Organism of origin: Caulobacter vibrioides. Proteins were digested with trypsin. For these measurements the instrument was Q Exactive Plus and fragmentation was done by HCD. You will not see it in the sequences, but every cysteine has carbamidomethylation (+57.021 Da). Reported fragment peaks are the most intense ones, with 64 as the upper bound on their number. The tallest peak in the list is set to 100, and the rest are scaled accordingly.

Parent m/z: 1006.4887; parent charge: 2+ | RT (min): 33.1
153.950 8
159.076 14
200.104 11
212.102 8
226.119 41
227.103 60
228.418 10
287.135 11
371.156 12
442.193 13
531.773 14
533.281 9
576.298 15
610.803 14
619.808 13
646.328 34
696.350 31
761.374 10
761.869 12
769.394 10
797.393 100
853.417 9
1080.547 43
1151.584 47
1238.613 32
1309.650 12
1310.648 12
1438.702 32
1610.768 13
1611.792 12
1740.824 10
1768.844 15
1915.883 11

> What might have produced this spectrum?
1. RGGYVYTPSVASAETASAQP (firm, 99%)

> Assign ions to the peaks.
{"internal AS": 159.08, "internal AQ": 200.10, "y2-H2O": 226.12, "y2-NH3": 227.10, "internal SAQ": 287.14, "b10-H2O²⁺": 531.77, "b5": 533.28, "b11²⁺": 576.30, "b12-H2O²⁺": 610.80, "b12²⁺": 619.81, "b13-H2O²⁺": 646.33, "b6": 696.35, "b15-H2O²⁺": 761.37, "b15-NH3²⁺": 761.87, "a7": 769.39, "b7": 797.39, "b10": 1080.55, "b11": 1151.58, "b12": 1238.61, "b13": 1309.65, "b13 M+1": 1310.65, "b14": 1438.70, "b16": 1610.77, "b18": 1768.84}